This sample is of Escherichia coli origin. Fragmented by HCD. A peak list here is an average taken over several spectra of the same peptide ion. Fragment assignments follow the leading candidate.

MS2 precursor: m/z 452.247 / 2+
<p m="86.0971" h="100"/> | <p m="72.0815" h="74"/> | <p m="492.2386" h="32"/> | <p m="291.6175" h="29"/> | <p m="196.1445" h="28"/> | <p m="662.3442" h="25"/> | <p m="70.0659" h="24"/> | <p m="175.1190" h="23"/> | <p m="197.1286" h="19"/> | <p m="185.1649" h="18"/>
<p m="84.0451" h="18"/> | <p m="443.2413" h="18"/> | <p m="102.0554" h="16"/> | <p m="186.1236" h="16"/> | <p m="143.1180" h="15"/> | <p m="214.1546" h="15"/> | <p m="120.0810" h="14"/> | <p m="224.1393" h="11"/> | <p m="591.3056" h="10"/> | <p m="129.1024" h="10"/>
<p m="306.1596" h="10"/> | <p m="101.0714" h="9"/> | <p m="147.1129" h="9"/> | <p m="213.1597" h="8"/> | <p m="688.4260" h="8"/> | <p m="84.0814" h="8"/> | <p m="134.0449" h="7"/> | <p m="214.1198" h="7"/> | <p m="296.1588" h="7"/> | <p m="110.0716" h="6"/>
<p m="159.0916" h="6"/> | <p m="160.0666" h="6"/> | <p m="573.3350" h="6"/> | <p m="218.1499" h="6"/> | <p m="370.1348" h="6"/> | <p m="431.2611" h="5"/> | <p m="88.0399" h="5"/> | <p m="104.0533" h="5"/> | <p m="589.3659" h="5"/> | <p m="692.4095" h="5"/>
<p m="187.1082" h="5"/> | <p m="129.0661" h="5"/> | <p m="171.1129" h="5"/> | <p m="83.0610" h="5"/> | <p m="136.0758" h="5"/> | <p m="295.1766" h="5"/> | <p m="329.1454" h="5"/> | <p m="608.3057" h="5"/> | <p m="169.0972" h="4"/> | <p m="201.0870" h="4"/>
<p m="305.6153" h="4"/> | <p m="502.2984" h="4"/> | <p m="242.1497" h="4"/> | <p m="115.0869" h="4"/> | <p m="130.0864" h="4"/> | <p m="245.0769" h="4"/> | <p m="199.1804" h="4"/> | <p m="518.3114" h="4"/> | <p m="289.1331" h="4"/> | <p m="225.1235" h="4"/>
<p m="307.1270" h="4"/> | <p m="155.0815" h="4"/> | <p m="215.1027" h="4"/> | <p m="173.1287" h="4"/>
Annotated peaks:
175.1190 → y1
306.1596 → y2
492.2386 → y3
591.3056 → y4
296.1588 → y4(2+)
662.3442 → y5
242.1497 → b2
289.1331 → y2-NH3
224.1393 → b2-H2O
225.1235 → b2-NH3
295.1766 → b3-H2O
101.0714 → a1
214.1546 → a2
443.2413 → parent-H2O(2+)
143.1180 → int AV-CO
171.1129 → int AV
72.0815 → V immonium
84.0451 → Q-NH3 immonium
86.0971 → L/I immonium
104.0533 → M immonium
159.0916 → W immonium
Interpretation: QLAVWMR
Confidence in the match: secure, 99%
Chemical formula: C41H66N12O9S | Calculated monoisotopic mass: 902.4796 Da | Cleavages seen: 5 of 6